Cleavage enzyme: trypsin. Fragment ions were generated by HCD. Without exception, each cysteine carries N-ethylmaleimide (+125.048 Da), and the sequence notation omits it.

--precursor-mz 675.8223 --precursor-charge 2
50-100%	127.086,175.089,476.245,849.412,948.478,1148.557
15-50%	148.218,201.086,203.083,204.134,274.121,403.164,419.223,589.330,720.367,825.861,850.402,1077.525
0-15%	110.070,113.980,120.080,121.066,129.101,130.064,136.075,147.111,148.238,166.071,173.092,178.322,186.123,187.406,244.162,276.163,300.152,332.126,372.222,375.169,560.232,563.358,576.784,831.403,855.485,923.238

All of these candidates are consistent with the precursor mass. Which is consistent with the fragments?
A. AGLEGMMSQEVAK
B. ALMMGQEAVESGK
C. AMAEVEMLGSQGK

Answer: C, AMAEVEMLGSQGK. Tally of matched b and y ions: 1 for A, 2 for B and 13 for C.

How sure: 0.99
Interpreted peaks: 849.412: y8 | 948.478: y9 | 1148.557: y11 | 175.089: a2 | 476.245: y5 | 720.367: y7 | 203.083: b2 | 589.330: y6 | 1077.525: y10 | 201.086: int(AE) | 403.164: b4 | 274.121: b3 | 419.223: y4 | 204.134: y2 | 831.403: y8-18 | 129.101: y1-18 | 147.111: y1 | 300.152: int(AEV) | 375.169: a4 | 332.126: int(MAE) | 173.092: int(AE-28) | 186.123: y2-18